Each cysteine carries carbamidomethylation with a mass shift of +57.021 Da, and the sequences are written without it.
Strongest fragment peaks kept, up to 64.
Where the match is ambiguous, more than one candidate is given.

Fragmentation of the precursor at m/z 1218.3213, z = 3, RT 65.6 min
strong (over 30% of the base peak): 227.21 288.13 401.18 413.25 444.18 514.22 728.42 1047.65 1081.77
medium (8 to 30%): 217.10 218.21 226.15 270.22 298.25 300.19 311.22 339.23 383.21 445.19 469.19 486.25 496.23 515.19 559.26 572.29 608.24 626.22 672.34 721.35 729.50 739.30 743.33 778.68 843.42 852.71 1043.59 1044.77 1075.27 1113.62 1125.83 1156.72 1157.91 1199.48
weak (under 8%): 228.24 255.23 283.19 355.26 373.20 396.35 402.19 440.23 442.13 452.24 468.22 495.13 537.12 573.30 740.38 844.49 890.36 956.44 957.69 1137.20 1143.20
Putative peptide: IIADTPGAIGYLAFSYLTDDKVTALSIDGVKPEAK (0.99)
Elemental formula: C167H266N38O53
Explained intensity: 64%
Bond coverage: 17 of 34
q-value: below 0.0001
Measured neutral mass: 3651.942 Da
Order not shown by the fragments: P6-A8, I9-A13, Y16-D20, V22-A24, G29-V30, P32-K35
Labelled peaks:
1047.65 y30^3+
227.21 b2
444.18 y4
514.22 b5
728.42 y7
1081.77 y20^2+
413.25 b4
298.25 b3
1199.48 y22^2+
572.29 y5
496.23 b5-H2O
729.50 y7 13C
1043.59 y10
486.25 a5
739.30 b8
515.19 b5 13C
1125.83 y21^2+
445.19 y4 13C
1044.77 y10 13C
843.42 y8
1113.62 b21^2+
721.35 b8-H2O
270.22 a3
1156.72 y11
1157.91 y11 13C
778.68 y15^2+
844.49 y8 13C
573.30 y5 13C
956.44 y9
740.38 b8 13C

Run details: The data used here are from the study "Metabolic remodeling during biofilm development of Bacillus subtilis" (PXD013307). organism=Bacillus subtilis subsp. subtilis NCIB 3610 = ATCC 6051 = DSM 10. Recorded for this sample: strain: NCIB 3610; material: pellicle biofilm cells; time: 28 h. Proteins were subjected to digestion with trypsin. Fragmentation | HCD. Expect fragment mass errors of up to 0.5 m/z.